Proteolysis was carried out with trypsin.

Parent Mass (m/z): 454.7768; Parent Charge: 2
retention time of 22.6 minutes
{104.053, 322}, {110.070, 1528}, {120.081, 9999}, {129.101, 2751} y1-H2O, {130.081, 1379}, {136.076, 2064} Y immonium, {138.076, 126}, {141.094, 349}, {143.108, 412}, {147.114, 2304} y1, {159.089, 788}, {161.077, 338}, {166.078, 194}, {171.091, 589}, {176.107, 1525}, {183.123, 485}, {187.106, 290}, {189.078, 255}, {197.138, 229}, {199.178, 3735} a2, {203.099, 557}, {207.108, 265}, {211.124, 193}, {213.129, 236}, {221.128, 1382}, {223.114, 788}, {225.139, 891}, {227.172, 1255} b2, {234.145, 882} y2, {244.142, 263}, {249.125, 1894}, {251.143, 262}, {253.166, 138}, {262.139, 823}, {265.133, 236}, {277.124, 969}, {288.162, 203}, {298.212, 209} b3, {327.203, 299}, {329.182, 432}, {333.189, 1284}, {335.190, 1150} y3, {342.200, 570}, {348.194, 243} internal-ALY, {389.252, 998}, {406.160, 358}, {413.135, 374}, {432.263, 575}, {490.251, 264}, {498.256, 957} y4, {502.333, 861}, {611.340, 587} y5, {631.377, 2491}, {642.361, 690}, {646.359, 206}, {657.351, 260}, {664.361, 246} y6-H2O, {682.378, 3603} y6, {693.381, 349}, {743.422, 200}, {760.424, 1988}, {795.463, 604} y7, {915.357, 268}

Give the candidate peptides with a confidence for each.
LIALYTSK - firm

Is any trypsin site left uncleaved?
There are none.

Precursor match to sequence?
Computed m/z 454.7762, giving +1.3 ppm error.

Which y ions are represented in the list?
y1, y2, y3, y4, y5, y6 and y7.

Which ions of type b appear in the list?
b2 and b3.